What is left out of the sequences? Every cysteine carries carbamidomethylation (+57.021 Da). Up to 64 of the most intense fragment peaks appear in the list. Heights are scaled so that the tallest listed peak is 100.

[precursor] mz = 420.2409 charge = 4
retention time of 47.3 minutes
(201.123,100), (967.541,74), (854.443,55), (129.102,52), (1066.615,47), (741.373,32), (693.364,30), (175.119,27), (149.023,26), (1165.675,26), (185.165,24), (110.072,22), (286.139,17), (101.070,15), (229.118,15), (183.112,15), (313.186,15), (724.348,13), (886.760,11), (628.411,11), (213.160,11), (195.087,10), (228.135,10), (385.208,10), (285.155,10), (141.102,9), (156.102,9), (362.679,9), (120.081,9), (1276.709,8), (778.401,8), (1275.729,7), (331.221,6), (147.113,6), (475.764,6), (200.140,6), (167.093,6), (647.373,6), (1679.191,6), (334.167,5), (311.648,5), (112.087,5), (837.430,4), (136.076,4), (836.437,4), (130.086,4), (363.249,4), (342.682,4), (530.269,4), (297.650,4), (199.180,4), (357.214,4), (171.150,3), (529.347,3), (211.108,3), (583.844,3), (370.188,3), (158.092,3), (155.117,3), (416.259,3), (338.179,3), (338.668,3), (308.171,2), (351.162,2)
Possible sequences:
1. DLGVQVVILGHSERR | secure, 99%
Calculated mass: 1676.9322 Da; Precursor mass error: +1.4 ppm; Intensity explained: 64%; Bonds covered: 10 of 14; Residues whose order the peaks leave open: D1-L2, H11-E13
Peak identities:
175.119 → y1 +R
331.221 → y2 +R
342.682 → y5++ +HSE
741.373 → y6 +G
967.541 → y8 +IL
1066.615 → y9 +V
1165.675 → y10 +V
647.373 → y11++ +Q
229.118 → b2 +DL
286.139 → b3 +G
385.208 → b4 +V
158.092 → y1-NH3
530.269 → y4-NH3
334.167 → y5-NH3++
724.348 → y6-NH3
362.679 → y6-NH3++
836.437 → y7-H2O
837.430 → y7-NH3
475.764 → y8-NH3++
1275.729 → y11-H2O
1276.709 → y11-NH3
211.108 → b2-H2O
201.123 → a2
357.214 → a4
167.093 → int. GH-CO
185.165 → int. VI-CO
195.087 → int. GH
200.140 → int. VQ-CO
213.160 → int. VI
228.135 → int. VQ
285.155 → int. GVQ
308.171 → int. LGH
101.070 → immonium Q
110.072 → immonium H
112.087 → immonium R-NH3

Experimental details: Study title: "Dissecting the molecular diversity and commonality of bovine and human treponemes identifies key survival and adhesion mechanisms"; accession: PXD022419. The digestion used trypsin. Instrument | Q Exactive.